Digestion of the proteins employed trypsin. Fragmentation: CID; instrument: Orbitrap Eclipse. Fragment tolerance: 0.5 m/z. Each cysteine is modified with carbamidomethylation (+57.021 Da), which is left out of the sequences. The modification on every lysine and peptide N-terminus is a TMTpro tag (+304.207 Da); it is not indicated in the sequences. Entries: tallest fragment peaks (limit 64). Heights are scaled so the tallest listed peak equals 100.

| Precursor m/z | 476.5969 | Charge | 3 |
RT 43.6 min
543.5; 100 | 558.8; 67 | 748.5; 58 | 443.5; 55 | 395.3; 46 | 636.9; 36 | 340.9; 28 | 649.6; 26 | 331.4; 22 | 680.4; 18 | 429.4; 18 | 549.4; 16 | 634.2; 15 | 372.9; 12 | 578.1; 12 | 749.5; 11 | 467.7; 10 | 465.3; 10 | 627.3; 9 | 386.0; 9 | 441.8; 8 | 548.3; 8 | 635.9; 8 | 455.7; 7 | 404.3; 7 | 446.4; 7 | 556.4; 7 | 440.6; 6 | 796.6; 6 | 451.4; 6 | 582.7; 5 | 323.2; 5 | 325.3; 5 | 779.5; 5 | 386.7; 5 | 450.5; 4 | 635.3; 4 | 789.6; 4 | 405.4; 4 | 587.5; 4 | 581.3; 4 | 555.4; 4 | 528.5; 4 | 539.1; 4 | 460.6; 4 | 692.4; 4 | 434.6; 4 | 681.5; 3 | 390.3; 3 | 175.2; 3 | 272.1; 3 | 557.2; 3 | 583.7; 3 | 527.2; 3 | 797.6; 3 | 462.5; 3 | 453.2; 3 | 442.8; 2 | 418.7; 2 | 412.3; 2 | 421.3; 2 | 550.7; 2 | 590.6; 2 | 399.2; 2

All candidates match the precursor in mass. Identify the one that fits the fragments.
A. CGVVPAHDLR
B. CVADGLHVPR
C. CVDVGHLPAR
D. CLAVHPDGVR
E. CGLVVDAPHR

It's D: CLAVHPDGVR.

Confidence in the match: 99%
Identified fragments: y5 543.5, b4 748.5, b5++ 443.5, y6++ 340.9, b3 649.6, y3 331.4, y6 680.4, y4-NH3 429.4, b7++ 549.4, b8++ 578.1, b4 iso1 749.5, b1 465.3, b9++ 627.3, y4 446.4, y7 779.5, y6 iso1 681.5, y7++ 390.3, y1 175.2